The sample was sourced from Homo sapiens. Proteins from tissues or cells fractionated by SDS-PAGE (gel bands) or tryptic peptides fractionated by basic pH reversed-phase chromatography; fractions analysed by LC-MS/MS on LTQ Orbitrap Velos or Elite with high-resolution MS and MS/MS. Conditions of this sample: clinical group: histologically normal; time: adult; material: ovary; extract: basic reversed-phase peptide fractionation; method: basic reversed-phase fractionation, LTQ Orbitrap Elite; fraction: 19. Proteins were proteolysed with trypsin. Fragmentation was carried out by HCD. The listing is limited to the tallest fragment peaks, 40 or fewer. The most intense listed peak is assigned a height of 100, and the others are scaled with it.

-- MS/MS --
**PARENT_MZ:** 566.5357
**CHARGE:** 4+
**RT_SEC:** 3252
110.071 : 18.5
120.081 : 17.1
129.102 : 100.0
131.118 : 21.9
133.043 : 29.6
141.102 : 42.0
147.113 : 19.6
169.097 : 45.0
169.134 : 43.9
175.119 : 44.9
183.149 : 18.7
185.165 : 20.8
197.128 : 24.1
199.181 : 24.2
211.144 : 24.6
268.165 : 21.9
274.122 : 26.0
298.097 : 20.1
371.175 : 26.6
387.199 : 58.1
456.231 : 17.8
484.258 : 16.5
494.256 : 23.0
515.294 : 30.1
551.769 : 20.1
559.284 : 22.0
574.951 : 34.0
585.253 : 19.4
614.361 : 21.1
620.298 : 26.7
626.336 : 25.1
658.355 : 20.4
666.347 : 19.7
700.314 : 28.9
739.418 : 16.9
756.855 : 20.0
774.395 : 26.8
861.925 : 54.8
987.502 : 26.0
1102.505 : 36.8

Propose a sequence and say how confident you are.
APVLC[+57.0215]PLIC[+57.0215]HN[+0.9840]GGVC[+57.0215]VKPDR 99%

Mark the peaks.
  175.12 y1
  387.20 y3
  515.29 y4
  614.36 y5
  774.40 y6
  987.50 y9
  494.26 y9++
  551.77 y10++
  620.30 y11++
  700.31 y12++
  756.86 y13++
  861.93 y15++
  574.95 y15+++
  169.10 b2
  268.17 b3
  141.10 a2
  169.13 int. PV-CO
  183.15 int. PL-CO
  197.13 int. PV
  211.14 int. PL
  274.12 int. LC[+57.0215]
  298.10 int. C[+57.0215]H
  371.18 int. LC[+57.0215]P
  484.26 int. LC[+57.0215]PL
  110.07 imm H
  133.04 imm C(cam)

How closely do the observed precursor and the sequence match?
Calculated m/z 566.5341 implies an error of +2.9 ppm.

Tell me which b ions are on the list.
b2 and b3.

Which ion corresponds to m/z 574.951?
The ion observed at m/z 574.951 is y15+++. It represents the last 15 residues (PLICHNGGVCVKPDR), charge 3+.

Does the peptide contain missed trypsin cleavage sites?
No, none.